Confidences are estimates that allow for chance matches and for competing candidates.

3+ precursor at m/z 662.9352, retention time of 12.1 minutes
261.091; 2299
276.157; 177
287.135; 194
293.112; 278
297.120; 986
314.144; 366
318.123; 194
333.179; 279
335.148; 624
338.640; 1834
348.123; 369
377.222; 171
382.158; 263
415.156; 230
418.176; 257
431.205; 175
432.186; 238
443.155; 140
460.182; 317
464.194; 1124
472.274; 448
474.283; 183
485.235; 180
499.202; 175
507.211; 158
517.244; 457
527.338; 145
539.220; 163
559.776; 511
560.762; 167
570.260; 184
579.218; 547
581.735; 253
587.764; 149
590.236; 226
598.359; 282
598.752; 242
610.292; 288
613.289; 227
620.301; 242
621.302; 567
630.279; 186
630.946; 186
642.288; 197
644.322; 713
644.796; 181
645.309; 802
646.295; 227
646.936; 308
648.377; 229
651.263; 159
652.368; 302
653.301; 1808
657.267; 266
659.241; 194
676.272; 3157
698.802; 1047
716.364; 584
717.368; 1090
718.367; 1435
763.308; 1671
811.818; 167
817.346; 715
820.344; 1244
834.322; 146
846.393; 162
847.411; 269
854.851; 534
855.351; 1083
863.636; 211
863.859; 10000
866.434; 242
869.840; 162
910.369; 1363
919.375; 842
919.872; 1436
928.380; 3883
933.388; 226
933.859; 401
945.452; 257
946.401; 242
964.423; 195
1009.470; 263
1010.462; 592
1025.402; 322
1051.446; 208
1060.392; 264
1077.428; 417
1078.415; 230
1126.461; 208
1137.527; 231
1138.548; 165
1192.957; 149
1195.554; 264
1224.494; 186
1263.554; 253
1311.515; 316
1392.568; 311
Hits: {"MESNENRTDFSPDEC[Carbamidomethyl]R": "99%"}
Modified residues: carbamidomethylation on C15 | Chemical formula: C77H119N25O33S2 | Calculated monoisotopic mass: 1985.7844 Da | Mass error: -0.3 ppm | Intensity explained: 60% | Bond coverage: 12 of 15 | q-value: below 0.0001 | Measured neutral mass: 1985.784 Da
Interpreted peaks:
- 335.15: y2
- 464.19: y3
- 579.22: y4
- 676.27: y5
- 338.64: y5^2
- 763.31: y6
- 382.16: y6^2
- 910.37: y7
- 1025.40: y8
- 1126.46: y9
- 698.80: y11^2
- 820.34: y13^2
- 863.86: y14^2
- 928.38: y15^2
- 261.09: b2
- 348.12: b3
- 1077.43: b9
- 539.22: b9^2
- 1224.49: b10
- 318.12: y2-NH3
- 659.24: y5-NH3
- 854.85: y14-H2O^2
- 855.35: y14-NH3^2
- 919.38: y15-H2O^2
- 919.87: y15-NH3^2
- 1060.39: b9-NH3
- 657.27: precursor-NH3^3

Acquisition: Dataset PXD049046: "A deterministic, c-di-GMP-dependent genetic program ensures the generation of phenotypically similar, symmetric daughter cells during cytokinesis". Organism: Myxococcus xanthus. Conditions of this sample: material: cells; treatment: biotin 100 µM and cephalexin 35 µg/ml; time: 4 h; medium: 1% CTT liquid medium; extract: streptavidin enrichment of biotinylated proteins, on-bead tryptic digest. Proteolysis: trypsin. These are HCD spectra acquired on Orbitrap Exploris 480.